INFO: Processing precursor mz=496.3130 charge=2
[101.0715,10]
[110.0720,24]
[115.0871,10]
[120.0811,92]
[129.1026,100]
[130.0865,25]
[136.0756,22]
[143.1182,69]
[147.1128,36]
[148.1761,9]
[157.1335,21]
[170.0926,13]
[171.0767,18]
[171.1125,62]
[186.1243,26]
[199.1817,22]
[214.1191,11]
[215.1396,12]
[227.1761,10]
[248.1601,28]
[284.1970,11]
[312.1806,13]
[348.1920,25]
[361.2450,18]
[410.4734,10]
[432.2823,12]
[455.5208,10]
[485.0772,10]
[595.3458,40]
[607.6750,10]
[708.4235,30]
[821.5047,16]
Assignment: VAILYALTK (firm)
Modifications: none | Elemental formula: C48H82N10O12 | Precursor mass error: +0.1 ppm | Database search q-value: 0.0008 | Protein match: ATP synthase subunit alpha (atpA, P37808) | Location: 434-442
Ions assigned:
129.1026: y1-H2O
130.0865: y1-NH3
136.0756: Imm-Y
143.1182: a2
147.1128: y1
171.1125: b2
199.1817: int. IL-CO
215.1396: int. LT
227.1761: int. IL
248.1601: y2
284.1970: b3
348.1920: int. LYA
361.2450: y3
432.2823: y4
595.3458: y5
708.4235: y6
821.5047: y7

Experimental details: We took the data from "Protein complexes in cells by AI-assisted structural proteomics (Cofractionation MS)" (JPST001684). The material is from Bacillus subtilis subsp. subtilis str. 168. Sample details: strain: 168. The sample was digested using trypsin. Acquisition was done on Q Exactive.